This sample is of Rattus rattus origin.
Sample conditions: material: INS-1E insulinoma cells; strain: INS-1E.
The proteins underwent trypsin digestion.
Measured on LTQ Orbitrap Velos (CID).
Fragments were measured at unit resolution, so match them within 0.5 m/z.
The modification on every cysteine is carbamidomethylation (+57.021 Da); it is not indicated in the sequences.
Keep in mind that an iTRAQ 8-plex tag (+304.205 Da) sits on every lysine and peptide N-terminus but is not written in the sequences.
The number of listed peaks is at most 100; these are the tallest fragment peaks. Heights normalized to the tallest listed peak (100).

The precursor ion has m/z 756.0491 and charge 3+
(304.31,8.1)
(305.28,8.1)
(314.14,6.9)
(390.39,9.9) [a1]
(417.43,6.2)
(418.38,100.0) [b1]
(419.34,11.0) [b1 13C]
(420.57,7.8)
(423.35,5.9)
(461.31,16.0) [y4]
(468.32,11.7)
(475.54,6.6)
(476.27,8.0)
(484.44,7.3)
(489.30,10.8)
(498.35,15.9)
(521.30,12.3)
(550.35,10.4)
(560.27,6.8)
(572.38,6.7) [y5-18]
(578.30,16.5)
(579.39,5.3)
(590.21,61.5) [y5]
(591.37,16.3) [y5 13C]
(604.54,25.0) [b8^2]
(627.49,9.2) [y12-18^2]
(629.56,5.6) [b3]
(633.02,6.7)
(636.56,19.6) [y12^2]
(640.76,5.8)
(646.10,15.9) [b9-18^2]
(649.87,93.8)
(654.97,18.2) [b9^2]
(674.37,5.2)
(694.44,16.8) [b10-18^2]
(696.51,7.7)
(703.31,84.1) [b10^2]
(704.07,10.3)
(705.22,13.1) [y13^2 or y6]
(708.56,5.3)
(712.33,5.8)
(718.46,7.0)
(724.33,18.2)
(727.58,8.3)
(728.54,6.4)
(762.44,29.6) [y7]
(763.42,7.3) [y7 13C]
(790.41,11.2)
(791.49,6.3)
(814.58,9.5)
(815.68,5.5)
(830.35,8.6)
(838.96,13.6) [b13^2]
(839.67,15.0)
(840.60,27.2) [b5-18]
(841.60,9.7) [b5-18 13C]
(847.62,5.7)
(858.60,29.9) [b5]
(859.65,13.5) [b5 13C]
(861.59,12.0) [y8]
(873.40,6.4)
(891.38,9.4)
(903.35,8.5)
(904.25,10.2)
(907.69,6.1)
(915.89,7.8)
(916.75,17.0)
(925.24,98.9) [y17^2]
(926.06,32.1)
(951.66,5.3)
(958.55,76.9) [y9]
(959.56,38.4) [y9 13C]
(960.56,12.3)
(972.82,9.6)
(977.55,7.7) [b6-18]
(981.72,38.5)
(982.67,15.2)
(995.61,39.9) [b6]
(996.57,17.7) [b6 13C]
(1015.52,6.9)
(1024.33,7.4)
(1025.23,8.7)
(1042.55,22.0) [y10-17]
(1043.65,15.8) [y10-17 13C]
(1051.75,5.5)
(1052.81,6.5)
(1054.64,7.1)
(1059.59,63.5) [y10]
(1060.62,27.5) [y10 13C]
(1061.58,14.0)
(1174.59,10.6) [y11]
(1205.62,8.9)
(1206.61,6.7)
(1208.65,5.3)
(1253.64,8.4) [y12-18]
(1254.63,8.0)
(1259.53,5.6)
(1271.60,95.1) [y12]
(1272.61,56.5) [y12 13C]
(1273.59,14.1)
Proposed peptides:
- LPNQTHPDTPVGDESQAR | 99%
PTMs: only the fixed ones | Molecular formula: C88[13C]7H152N29[15N]O34 | Precursor error: -1.7 ppm | Intensity explained: 63% | Precursor neutral mass: 2265.125 Da